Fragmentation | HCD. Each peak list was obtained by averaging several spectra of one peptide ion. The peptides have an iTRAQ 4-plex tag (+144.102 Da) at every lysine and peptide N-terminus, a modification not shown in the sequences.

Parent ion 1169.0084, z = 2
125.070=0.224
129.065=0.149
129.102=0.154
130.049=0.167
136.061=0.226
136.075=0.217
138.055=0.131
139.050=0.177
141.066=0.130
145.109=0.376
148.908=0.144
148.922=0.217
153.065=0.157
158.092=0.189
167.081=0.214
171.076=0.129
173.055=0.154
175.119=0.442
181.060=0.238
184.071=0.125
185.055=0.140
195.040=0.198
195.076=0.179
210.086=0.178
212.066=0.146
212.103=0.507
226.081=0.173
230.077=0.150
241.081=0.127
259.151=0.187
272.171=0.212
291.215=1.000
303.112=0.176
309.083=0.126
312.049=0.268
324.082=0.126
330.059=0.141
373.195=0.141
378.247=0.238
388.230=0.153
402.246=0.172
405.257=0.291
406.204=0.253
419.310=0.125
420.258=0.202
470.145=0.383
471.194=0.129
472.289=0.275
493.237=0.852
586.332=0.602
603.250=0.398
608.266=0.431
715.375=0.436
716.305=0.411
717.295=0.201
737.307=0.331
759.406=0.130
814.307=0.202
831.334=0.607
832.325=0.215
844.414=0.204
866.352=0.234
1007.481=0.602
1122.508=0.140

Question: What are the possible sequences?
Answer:
  NNDNNNGDNVDYEENSLPR 99%

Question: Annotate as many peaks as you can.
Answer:
586.332: y(5)
1007.481: y(8)
175.119: y(1)
715.375: y(6)
716.305: b(5)
145.109: cleaved tag
472.289: y(4)
136.075: immonium Y
272.171: y(2)
844.414: y(7)
158.092: y(1)-17
259.151: b(1)
373.195: b(2)
1122.508: y(9)
471.194: b(3)-17

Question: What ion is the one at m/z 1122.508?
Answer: Ion y(9) is the peak at m/z 1122.508: the last 9 residues (DYEENSLPR), charge 1+.

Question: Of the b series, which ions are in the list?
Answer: b1, b2 and b5.